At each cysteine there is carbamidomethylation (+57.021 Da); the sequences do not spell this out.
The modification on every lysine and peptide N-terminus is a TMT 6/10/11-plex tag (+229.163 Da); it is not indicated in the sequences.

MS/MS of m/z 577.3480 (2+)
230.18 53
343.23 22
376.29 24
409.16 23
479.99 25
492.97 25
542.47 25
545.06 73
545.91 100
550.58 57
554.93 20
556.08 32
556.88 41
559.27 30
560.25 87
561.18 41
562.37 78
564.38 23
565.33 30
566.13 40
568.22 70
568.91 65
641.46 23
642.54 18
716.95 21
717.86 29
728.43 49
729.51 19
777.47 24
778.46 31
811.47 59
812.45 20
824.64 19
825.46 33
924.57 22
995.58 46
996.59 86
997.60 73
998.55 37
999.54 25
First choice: IAQVSPGPR
Match probability: 98%
Mods: only the fixed ones | Precursor mass error: -0.3 ppm | Intensity explained: 21% | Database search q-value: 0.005 | Protein: Inner centromere protein (INCENP, Q9NQS7) | Protein positions: 259-267 | Protein's organism: Homo sapiens | Observed mass: 1152.681 Da
Peak annotations:
230.18 53 unknown
343.23 22 b1
376.29 24 unknown
409.16 23 y4-NH3
479.99 25 unknown
492.97 25 unknown
542.47 25 b3
545.06 73 unknown
545.91 100 unknown
550.58 57 unknown
554.93 20 unknown
556.08 32 unknown
556.88 41 unknown
559.27 30 unknown
560.25 87 unknown
561.18 41 unknown
562.37 78 unknown
564.38 23 unknown
565.33 30 unknown
566.13 40 unknown
568.22 70 precursor-H2O++
568.91 65 unknown
641.46 23 b4
642.54 18 unknown
716.95 21 unknown
717.86 29 unknown
728.43 49 b5
729.51 19 b5 isotope
777.47 24 unknown
778.46 31 unknown
811.47 59 y8
812.45 20 y8 isotope
824.64 19 unknown
825.46 33 b6
924.57 22 unknown
995.58 46 unknown
996.59 86 unknown
997.60 73 unknown
998.55 37 unknown
999.54 25 unknown

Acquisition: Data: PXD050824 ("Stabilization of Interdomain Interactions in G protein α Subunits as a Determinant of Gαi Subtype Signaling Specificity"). Derived from Homo sapiens. The sample was digested using trypsin. The instrument in this experiment was Orbitrap Fusion; ions were fragmented by CID. Fragment tolerance: 0.5 m/z.